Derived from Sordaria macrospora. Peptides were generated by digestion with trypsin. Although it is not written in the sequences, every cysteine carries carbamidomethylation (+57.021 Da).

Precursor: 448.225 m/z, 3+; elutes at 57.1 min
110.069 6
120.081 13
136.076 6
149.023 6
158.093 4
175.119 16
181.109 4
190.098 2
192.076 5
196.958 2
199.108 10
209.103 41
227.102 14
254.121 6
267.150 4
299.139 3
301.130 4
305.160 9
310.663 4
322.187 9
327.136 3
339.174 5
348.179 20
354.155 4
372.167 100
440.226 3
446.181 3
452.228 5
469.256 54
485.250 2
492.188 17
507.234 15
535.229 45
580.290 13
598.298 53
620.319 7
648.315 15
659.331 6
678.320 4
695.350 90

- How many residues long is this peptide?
  It has 10 residues.

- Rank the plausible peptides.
  AHYYIPEFFR, 99%

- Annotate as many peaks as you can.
  110.07 -> H immonium, 120.08 -> F immonium, 136.08 -> Y immonium, 158.09 -> y1-NH3, 175.12 -> y1, 181.11 -> a2, 199.11 -> internal PE-CO, 209.10 -> b2, 227.10 -> internal PE, 299.14 -> internal YY-CO, 301.13 -> internal HY, 305.16 -> y2-NH3, 322.19 -> y2, 327.14 -> internal YY, 339.17 -> y5-H2O++, 348.18 -> y5++, 354.16 -> b3-H2O, 372.17 -> b3, 452.23 -> y3-NH3, 469.26 -> y3, 507.23 -> a4, 535.23 -> b4, 580.29 -> y4-H2O, 598.30 -> y4, 620.32 -> a5, 648.32 -> b5, 678.32 -> y5-NH3, 695.35 -> y5

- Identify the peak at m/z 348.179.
  At m/z 348.179 the ion is y5++, which denotes the last 5 residues (PEFFR), charge 2+.

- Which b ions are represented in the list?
  b2, b3, b4 and b5.

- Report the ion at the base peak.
  Assignment for m/z 372.167: b3, i.e. the first 3 residues (AHY), charge 1+.